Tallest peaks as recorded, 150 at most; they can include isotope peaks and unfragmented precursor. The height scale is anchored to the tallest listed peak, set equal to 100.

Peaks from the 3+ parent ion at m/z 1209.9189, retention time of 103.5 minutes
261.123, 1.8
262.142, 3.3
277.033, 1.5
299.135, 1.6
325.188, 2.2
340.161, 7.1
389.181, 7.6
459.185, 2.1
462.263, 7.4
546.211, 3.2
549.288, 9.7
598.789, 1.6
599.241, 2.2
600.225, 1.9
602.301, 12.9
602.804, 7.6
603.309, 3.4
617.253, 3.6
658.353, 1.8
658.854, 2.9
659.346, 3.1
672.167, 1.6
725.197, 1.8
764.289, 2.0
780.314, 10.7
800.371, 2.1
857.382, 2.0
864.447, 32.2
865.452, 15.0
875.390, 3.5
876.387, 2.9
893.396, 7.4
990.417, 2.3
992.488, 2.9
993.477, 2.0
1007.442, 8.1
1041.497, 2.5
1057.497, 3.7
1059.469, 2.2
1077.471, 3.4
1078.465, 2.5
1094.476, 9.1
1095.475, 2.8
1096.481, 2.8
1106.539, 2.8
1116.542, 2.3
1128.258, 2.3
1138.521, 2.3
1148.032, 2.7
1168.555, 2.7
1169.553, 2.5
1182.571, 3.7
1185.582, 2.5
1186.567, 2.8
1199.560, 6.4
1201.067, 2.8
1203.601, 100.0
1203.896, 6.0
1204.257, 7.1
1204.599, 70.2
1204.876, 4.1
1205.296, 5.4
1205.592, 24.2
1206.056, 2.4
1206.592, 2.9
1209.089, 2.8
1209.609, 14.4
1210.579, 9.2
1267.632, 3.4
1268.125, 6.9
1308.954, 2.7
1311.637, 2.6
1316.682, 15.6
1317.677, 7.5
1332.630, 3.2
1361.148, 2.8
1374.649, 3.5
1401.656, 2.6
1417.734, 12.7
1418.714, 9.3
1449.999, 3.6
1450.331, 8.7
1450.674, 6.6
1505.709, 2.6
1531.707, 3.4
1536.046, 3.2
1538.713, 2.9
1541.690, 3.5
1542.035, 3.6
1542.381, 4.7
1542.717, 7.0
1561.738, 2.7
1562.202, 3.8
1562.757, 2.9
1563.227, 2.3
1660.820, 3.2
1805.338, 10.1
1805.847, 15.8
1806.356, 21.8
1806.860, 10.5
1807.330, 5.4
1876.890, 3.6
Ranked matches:
1) TSQNDAYLNSPSLNFVTDN(deam)QTLPNQPAFSSIDK (prob. 35%)
2) TSQNDAYLNSPSLNFVTDNQTLPNQPAFSSIDK picked at isotope +1 (prob. 30%)
3) TSQNDAYLNSPSLNFVTDNQ(deam)TLPNQPAFSSIDK (prob. 20%)
Protein match: Zinc finger protein 148 (ZNF148, Q9UQR1)
Organism: Homo sapiens
Measured neutral mass: 3626.735 Da
Assigned peaks (best match): {"262.142": "y2", "299.135": "b3-H2O", "325.188": "internal-LPN", "340.161": "internal-PNQ", "462.263": "y4", "546.211": "b5", "549.288": "y5", "599.241": "b6-H2O", "600.225": "b6-NH3", "602.301": "y11 2+", "602.804": "y11 2+ 13C", "603.309": "y11 2+ 13C2", "617.253": "b6", "658.353": "internal-PSLNFV", "658.854": "y12 2+", "780.314": "b7", "864.447": "y8", "865.452": "y8 13C", "875.390": "b8-H2O", "876.387": "b8-H2O 13C", "893.396": "b8", "990.417": "b9-NH3", "992.488": "y9", "1007.442": "b9", "1094.476": "b10", "1095.475": "b10 13C", "1096.481": "b10 13C2", "1106.539": "y10", "1185.582": "y11-H2O", "1186.567": "y11-NH3", "1203.601": "y11", "1203.896": "parent-H2O 3+", "1204.599": "y11 13C", "1205.592": "y11 13C2", "1206.592": "y11 13C3", "1267.632": "y23 2+", "1268.125": "y23 2+ 13C", "1316.682": "y12", "1317.677": "y12 13C", "1417.734": "y13", "1505.709": "b14", "1660.820": "y15", "1876.890": "y17"}

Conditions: Sample: Homo sapiens. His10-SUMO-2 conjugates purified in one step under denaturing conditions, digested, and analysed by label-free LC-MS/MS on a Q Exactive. Sample conditions: strain: U2OS; extract: His10-SUMO-2 conjugate purification (denaturing). Cleaved with trypsin. Note that fragmentation was by HCD.